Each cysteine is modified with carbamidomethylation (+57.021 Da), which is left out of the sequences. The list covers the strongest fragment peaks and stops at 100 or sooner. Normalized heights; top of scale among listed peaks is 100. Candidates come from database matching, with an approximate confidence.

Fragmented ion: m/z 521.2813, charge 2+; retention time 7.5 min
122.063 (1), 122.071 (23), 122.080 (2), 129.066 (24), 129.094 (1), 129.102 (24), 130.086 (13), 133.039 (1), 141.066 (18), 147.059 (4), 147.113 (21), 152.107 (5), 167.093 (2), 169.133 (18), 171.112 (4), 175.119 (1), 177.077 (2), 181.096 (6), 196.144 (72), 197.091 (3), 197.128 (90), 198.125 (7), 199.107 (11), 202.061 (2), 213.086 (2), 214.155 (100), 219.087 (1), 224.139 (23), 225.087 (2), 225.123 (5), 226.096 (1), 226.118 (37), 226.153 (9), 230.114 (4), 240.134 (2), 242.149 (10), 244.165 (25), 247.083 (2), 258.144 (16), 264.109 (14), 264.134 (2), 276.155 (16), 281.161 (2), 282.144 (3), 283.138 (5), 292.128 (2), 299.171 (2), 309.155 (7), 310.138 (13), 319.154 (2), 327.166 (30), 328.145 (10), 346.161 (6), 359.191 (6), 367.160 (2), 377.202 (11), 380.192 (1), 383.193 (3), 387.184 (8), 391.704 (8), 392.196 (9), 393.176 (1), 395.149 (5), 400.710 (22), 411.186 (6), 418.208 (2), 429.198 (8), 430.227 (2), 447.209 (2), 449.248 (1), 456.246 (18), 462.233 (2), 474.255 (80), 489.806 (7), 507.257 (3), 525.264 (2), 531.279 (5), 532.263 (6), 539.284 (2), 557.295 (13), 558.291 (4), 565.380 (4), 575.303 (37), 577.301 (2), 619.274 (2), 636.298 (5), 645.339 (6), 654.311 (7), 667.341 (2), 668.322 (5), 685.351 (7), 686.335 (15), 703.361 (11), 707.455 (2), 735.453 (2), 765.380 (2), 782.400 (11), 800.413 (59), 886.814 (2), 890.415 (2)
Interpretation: QLPQTPTEK
Confidence in the match: 99%
Modifications: none
Molecular formula: C45H76N12O16
Matched intensity: 58%
Cleavages seen: 7 of 8
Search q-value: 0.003
Measured neutral mass: 1040.548 Da
Specificity: one end was not made by the enzyme
Order taken from the database: Q1-L2
Interpreted peaks:
- y1-18, 129.102
- y1-17, 130.086
- y1, 147.113
- internal TP-28, 171.112
- internal TP-18, 181.096
- internal PQ-28, 198.125
- internal TP, 199.107
- a2, 214.155
- b2-18, 224.139
- b2-17, 225.123
- internal PQ, 226.118
- internal QT, 230.114
- b2, 242.149
- y2-18, 258.144
- y2, 276.155
- internal PQT-18, 309.155
- internal PQT, 327.166
- y3-18, 359.191
- y3, 377.202
- y7-18^2+, 391.704
- y7-17^2+, 392.196
- y7^2+, 400.710
- internal TPTE, 429.198
- b4-18, 449.248
- y4-18, 456.246
- y4, 474.255
- internal PQTPT, 525.264
- y5-18, 557.295
- y5, 575.303
- internal PQTPTE, 654.311
- y6-18, 685.351
- y6-17, 686.335
- y6, 703.361
- y7-18, 782.400
- y7, 800.413

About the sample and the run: Biological source: Arabidopsis thaliana. The study asks which kinases phosphorylate the plant transcriptional co-regulator RCD1 and where. Recombinant GST-RCD1 was phosphorylated in vitro by each of four photoregulatory protein kinases (PPK1-4) or left without kinase, and phosphopeptides were mapped by LC-MS/MS; an in vivo immunoprecipitate of RCD1 from Arabidopsis was also analysed. Protein cleavage by trypsin. Instrument: Q Exactive HF, HCD.